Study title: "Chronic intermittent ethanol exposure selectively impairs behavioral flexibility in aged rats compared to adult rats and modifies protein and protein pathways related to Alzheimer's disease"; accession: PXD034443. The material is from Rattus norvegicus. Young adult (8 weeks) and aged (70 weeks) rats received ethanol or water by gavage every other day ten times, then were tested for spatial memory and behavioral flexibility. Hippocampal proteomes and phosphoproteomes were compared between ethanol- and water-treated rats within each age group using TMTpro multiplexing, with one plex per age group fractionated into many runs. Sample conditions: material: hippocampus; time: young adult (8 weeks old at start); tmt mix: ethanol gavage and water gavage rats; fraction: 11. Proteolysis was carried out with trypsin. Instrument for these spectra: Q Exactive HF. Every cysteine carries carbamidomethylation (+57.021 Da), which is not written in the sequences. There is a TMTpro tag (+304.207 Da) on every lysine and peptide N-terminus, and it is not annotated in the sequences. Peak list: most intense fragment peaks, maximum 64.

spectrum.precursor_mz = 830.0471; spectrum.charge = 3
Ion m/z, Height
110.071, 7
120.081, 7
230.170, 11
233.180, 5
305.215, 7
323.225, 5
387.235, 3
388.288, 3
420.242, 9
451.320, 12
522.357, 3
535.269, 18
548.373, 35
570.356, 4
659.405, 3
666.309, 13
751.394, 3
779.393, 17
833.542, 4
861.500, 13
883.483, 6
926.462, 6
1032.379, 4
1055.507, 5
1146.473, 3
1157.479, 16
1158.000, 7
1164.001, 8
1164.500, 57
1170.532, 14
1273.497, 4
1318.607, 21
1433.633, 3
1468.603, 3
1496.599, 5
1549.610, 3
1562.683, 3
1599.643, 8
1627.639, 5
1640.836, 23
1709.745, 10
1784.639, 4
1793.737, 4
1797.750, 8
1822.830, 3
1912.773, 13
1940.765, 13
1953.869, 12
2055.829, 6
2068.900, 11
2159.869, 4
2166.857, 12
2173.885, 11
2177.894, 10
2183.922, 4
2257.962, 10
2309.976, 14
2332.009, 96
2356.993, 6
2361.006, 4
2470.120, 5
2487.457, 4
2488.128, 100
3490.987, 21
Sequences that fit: not identified
Measured neutral mass: 2487.119 Da